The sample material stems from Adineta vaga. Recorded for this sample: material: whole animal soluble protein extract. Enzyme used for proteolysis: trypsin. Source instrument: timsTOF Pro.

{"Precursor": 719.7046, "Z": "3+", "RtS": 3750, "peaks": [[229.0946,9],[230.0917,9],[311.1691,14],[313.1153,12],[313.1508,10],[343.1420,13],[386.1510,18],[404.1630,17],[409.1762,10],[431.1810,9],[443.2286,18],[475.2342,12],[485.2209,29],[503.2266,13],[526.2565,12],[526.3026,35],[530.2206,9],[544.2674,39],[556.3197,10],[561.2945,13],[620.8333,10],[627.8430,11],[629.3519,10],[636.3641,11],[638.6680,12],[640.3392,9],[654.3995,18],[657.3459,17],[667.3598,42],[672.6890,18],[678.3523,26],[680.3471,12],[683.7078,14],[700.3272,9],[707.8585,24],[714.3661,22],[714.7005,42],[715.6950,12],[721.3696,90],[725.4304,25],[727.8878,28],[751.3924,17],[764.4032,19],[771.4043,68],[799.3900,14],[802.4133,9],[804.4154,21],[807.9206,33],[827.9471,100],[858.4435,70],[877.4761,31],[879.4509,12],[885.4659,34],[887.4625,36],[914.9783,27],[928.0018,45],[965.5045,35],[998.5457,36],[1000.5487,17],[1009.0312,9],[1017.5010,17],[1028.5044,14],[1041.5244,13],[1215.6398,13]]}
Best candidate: AAC[Carbamidomethyl]TVLSVDEIIC[Carbamidomethyl]AKPAGGPK - 0.99
Theoretical neutral mass: 2156.0970 Da | Error: -2.3 ppm | Matched intensity: 40% | Cleavages seen: 13 of 20 | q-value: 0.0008 | Neutral mass: 2156.092 Da | Stretches of unproven order: A1-C3, P16-K21
Annotation: 526.3026 = y6 | 654.3995 = y7 | 725.4304 = y8 | 885.4659 = y9 | 443.2286 = y9 2+ | 998.5457 = y10 | 556.3197 = y11 2+ | 620.8333 = y12 2+ | 678.3523 = y13 2+ | 727.8878 = y14 2+ | 771.4043 = y15 2+ | 827.9471 = y16 2+ | 877.4761 = y17 2+ | 928.0018 = y18 2+ | 404.1630 = b4 | 503.2266 = b5 | 802.4133 = b8 | 386.1510 = b4-H2O | 485.2209 = b5-H2O | 475.2342 = a5 | 431.1810 = internal-SVDE